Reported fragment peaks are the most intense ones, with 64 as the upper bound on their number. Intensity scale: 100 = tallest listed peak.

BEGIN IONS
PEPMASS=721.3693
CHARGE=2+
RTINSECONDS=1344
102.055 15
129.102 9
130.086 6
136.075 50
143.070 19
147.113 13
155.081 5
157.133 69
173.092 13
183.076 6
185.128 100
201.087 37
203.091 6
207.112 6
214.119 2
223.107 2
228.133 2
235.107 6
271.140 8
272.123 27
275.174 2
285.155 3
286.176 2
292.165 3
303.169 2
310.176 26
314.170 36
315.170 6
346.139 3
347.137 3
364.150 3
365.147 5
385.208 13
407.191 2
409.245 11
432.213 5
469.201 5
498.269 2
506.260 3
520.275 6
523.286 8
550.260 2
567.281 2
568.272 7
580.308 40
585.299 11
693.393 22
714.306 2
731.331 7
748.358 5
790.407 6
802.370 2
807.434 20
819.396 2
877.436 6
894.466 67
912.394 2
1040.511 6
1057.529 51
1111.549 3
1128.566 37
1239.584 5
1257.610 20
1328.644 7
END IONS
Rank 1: LAEAYSNLGNVYK - 0.99
Chemical formula: C65H100N16O21; Cleavages seen: 12 of 12; Measured neutral mass: 1440.724 Da; Peptide ends: one end was not made by the enzyme; Order taken from the database: none
Peak annotations:
102.055	imm(E)
129.102	y1-H2O
130.086	y1-NH3
136.075	imm(Y)
147.113	y1
157.133	a2
173.092	internal AE-CO
183.076	internal AE-H2O
185.128	b2
201.087	internal AE
207.112	internal AY-CO
214.119	internal NV
228.133	internal NL
235.107	internal AY
271.140	internal GNV
272.123	internal AEA
285.155	internal NLG
286.176	a3
292.165	y2-H2O
310.176	y2
314.170	b3
346.139	internal EAY-H2O
347.137	internal YSN-H2O
364.150	internal EAY
365.147	internal YSN
385.208	b4
409.245	y3
506.260	y4-NH3
523.286	y4
580.308	y5
693.393	y6
731.331	b7-H2O
790.407	y7-NH3
807.434	y7
877.436	y8-NH3
894.466	y8
1040.511	y9-NH3
1057.529	y9
1111.549	y10-NH3
1128.566	y10
1257.610	y11
1328.644	y12

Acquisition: Protease used: trypsin. For these measurements the instrument was Q Exactive.